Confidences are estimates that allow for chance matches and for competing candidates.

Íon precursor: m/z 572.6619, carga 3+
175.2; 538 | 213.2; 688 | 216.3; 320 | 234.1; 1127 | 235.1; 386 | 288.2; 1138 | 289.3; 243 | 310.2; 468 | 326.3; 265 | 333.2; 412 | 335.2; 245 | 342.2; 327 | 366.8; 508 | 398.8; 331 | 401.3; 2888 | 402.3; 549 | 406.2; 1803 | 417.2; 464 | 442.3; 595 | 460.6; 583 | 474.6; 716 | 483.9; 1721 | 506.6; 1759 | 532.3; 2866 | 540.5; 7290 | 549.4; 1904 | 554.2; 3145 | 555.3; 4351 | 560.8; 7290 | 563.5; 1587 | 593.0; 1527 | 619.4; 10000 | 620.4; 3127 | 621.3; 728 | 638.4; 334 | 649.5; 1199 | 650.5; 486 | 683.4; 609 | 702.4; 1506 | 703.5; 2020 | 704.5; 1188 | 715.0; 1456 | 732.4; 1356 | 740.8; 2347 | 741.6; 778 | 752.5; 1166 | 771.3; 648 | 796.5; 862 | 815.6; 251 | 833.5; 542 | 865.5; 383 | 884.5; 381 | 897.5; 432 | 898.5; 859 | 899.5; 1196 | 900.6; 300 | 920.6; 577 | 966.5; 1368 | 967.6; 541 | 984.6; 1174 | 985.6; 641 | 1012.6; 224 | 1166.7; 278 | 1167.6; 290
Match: VLINDQLSTISMILR, firm, 99%
Modified residues: none
Molecular formula: C75H134N20O23S
Error: -0.7 ppm
Intensity explained: 61%
Bond coverage: 12 of 14
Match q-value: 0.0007
Observed mass: 1714.964 Da
Annotated peaks: 175.2 is y1; 213.2 is b2; 288.2 is y2; 310.2 is y5++; 326.3 is b3; 366.8 is y6++; 398.8 is b7++; 401.3 is y3; 402.3 is y3 13C; 417.2 is y7++; 442.3 is b8++; 483.9 is b9-H2O++; 532.3 is y4; 540.5 is b10-H2O++; 549.4 is b10++; 555.3 is b5; 593.0 is b11++; 619.4 is y5; 620.4 is y5 13C; 649.5 is b12-H2O++; 683.4 is b6; 715.0 is b13++; 732.4 is y6; 752.5 is y13++; 796.5 is b7; 833.5 is y7; 865.5 is b8-H2O; 920.6 is y8; 966.5 is b9-H2O; 967.6 is b9-H2O 13C; 984.6 is b9; 985.6 is b9 13C; 1166.7 is b11-H2O; 1167.6 is b11-NH3

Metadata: Taxonomy: Saccharomyces cerevisiae. Sample conditions: material: Snf2-GFP affinity purification; extract: GFP nanobody pull-down, in-gel trypsin digest. Cleavage enzyme: trypsin. Measured on Orbitrap Fusion. The fragment scans are low resolution (about ±0.5 m/z).